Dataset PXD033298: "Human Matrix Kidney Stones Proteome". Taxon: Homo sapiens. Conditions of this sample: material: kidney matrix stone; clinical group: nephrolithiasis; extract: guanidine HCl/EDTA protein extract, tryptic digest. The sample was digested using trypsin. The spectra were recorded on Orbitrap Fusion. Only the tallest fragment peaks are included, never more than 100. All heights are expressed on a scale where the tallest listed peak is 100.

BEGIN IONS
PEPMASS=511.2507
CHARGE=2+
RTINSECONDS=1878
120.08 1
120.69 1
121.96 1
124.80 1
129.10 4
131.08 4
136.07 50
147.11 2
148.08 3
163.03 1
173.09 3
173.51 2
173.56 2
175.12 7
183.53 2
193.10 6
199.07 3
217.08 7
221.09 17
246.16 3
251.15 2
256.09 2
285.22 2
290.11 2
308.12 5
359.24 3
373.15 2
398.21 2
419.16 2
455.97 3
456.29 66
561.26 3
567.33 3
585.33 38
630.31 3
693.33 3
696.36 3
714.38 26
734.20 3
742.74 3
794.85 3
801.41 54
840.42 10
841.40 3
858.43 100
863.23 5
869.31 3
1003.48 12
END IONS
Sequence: YGSEEPLAR (prob. 99%)
Elemental formula: C44H68N12O16 | Precursor mass error: -0.8 ppm | Share of listed intensity explained: 84% | Backbone bonds with an ion: 8 of 8 | Protein match: Myeloperoxidase (MPO, P05164) | Location: 343-351 | Precursor neutral mass: 1020.487 Da | Cleavage: one end was not made by the enzyme
Ions assigned: 858.43 = y_8; 456.29 = y_4; 801.41 = y_7; 136.07 = imm Y; 585.33 = y_5; 714.38 = y_6; 221.09 = b_2; 840.42 = y_8-18; 217.08 = internal SE; 175.12 = y_1; 193.10 = a_2; 308.12 = b_3; 246.16 = y_2; 567.33 = y_5-18; 359.24 = y_3; 841.40 = y_8-17; 199.07 = internal SE-18; 696.36 = y_6-18; 290.11 = b_3-18; 419.16 = b_4-18